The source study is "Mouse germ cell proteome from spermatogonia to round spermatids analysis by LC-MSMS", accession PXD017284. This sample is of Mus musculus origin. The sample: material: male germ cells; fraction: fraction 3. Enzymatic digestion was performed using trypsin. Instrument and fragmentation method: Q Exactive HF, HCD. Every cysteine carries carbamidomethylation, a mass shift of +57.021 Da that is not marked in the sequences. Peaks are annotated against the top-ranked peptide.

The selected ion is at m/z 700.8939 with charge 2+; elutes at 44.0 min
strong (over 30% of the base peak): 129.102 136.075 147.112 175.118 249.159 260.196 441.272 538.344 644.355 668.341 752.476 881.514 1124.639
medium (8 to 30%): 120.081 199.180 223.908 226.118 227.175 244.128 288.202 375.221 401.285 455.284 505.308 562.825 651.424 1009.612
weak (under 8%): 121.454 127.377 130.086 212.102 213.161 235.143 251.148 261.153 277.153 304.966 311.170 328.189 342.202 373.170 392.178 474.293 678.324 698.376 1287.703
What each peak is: 136.075 is imm(Y); 175.118 is y1; 199.180 is LL-CO internal; 227.175 is LL internal; 244.128 is DK internal; 249.159 is a2; 251.148 is LH internal; 277.153 is b2; 288.202 is y2; 373.170 is DKE internal; 392.178 is b3; 401.285 is y3; 505.308 is y8^2; 538.344 is y4; 562.825 is y9^2; 644.355 is y10^2; 651.424 is y5; 752.476 is y6; 881.514 is y7; 1009.612 is y8; 1124.639 is y9; 1287.703 is y10
Candidates, best first:
1. IYDKETLHLLR, high
Mass error: -6.5 ppm
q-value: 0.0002
Protein's organism: Mus musculus
Residues whose order the peaks leave open: none